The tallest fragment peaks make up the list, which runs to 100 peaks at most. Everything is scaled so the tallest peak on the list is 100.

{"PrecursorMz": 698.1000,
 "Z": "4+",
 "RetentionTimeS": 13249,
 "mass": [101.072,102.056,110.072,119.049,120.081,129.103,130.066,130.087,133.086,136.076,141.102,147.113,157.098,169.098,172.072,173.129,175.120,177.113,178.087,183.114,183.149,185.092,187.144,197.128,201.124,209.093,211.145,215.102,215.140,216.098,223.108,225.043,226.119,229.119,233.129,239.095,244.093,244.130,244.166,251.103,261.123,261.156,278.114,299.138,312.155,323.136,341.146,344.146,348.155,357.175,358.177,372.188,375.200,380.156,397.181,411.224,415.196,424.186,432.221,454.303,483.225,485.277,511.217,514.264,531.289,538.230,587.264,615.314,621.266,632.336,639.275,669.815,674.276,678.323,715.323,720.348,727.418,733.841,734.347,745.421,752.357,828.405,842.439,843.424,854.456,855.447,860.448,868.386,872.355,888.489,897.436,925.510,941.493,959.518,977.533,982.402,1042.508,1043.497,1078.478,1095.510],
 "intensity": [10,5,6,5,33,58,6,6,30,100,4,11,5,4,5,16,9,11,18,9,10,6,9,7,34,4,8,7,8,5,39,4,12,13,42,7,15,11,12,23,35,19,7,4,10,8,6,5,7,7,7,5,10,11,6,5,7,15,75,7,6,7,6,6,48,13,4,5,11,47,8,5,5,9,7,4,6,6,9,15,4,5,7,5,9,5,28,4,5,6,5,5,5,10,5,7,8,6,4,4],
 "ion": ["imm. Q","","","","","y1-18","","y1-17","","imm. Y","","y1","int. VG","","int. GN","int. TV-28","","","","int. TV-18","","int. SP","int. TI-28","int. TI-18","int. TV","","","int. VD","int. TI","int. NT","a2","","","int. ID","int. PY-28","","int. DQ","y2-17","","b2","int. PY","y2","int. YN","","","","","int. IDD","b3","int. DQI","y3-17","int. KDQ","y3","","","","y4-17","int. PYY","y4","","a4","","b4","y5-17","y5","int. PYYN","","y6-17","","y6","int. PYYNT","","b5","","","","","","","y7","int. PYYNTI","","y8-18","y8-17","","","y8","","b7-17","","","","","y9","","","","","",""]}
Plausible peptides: {"YSPYYNTIDDLKDQIVDLTVGNNK as its M+1 isotope": "very likely"}
PTMs: none
Bonds covered: 13 of 23
Source protein: Keratin, type I cytoskeletal 9 (KRT9, P35527)
Protein's organism: Homo sapiens
Measured neutral mass: 2788.371 Da (M+1 peak)
Order not fixed by the main ion series: Y1-S2, N6-I15

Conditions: The sample analysed here came from Homo sapiens. Conditions of this sample: material: peripheral blood mononuclear cells; treatment: inflammatory stimulation; extract: nuclear proteins; method: Q Exactive LC-MS/MS. Frag. method: HCD.